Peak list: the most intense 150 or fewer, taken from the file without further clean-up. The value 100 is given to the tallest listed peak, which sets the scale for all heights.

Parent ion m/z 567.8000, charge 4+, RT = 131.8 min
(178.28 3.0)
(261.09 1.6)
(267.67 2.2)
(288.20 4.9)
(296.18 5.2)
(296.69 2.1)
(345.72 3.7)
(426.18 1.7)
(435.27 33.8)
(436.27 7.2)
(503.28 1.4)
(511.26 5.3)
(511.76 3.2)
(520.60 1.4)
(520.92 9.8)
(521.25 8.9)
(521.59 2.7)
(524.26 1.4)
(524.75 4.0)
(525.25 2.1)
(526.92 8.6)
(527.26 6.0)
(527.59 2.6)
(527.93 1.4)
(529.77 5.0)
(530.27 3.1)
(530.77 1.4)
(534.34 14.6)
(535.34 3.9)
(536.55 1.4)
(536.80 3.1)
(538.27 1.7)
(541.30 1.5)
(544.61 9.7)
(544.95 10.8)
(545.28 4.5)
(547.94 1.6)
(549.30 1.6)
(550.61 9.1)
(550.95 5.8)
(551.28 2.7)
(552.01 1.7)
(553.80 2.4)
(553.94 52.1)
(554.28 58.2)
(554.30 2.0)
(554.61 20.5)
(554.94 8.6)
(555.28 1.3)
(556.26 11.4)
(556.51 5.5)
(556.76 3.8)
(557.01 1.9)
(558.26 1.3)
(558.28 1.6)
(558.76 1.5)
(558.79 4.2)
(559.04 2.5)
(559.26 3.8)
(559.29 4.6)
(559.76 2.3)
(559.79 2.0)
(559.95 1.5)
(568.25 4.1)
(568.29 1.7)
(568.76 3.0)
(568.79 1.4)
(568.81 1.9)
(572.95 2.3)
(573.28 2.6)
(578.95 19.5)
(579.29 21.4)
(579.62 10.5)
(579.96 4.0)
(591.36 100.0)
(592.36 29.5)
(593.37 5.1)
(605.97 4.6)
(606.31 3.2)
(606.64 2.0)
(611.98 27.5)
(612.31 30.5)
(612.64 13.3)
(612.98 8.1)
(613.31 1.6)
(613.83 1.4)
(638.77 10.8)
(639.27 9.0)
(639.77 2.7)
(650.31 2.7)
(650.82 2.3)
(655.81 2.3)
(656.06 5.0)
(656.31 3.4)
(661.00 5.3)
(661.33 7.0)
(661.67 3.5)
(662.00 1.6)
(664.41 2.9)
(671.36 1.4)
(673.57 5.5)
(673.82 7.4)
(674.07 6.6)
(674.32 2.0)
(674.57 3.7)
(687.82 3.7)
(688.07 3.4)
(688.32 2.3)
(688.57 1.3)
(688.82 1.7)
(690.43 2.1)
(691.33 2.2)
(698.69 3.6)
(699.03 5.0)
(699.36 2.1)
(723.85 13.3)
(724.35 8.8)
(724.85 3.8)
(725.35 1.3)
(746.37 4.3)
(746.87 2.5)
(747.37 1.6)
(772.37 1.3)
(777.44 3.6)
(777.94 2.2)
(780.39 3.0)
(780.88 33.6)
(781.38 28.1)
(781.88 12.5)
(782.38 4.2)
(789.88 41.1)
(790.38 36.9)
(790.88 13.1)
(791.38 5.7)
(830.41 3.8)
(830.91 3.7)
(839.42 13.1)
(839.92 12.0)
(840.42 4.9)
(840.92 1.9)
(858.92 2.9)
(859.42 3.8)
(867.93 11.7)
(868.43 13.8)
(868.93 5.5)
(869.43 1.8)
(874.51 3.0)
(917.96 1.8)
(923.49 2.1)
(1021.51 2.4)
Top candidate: ERC(cam)QFTLKP(ox)ISDSVGVFLR - 0.35
Measured neutral mass: 2267.171 Da
Fragment ions: 591.36 y5+; 789.88 b13++; 790.38 b13++ 13C; 435.27 y3+; 780.88 b13-H2O++; 612.31 b16+++ 13C; 592.36 y5+ 13C; 781.38 b13-H2O++ 13C; 611.98 b16+++; 579.29 b15+++ 13C; 578.95 b15+++; 534.34 y4+; 868.43 b15++ 13C; 612.64 b16+++ 13C2; 790.88 b13++ 13C2; 839.42 b14++; 781.88 b13-H2O++ 13C2; 839.92 b14++ 13C; 867.93 b15++; 579.62 b15+++ 13C2; 526.92 b13+++; 612.98 b16+++ 13C3; 436.27 y3+ 13C; 661.33 b17+++ 13C; 527.26 b13+++ 13C; 791.38 b13++ 13C3; 868.93 b15++ 13C2; 661.00 b17+++; 296.18 y5++; 593.37 y5+ 13C2; 699.03 b18+++ 13C; 840.42 b14++ 13C2; 288.20 y2+; 746.37 b12++; 782.38 b13-H2O++ 13C3; 579.96 b15+++ 13C3; 535.34 y4+ 13C; 859.42 b15-H2O++ 13C; 830.41 b14-H2O++; 830.91 b14-H2O++ 13C; 345.72 y6++; 698.69 b18+++; 661.67 b17+++ 13C2; 858.92 b15-H2O++; 527.59 b13+++ 13C2; 746.87 b12++ 13C; 267.67 y4++; 296.69 y5++ 13C; 690.43 y6+; 699.36 b18+++ 13C2; 840.92 b14++ 13C3; 869.43 b15++ 13C3; 747.37 b12++ 13C2; 662.00 b17+++ 13C3; 559.95 b14+++; 527.93 b13+++ 13C3

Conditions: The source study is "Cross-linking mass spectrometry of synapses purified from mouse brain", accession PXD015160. The sample under study is from Mus musculus. Synaptosomes cross-linked with 1 mM DSSO, urea denaturation, DTT/iodoacetamide, Lys-C and trypsin digestion, C18 desalting, SCX fractionation; C18 reversed-phase LC, Orbitrap Fusion CID-MS2-MS3-ETD-MS2. Sample conditions: material: hippocampal synaptosomes; treatment: DSSO cross-linking. Proteolytic enzyme: trypsin. MS2 spectra: CID, acquired on LTQ Orbitrap.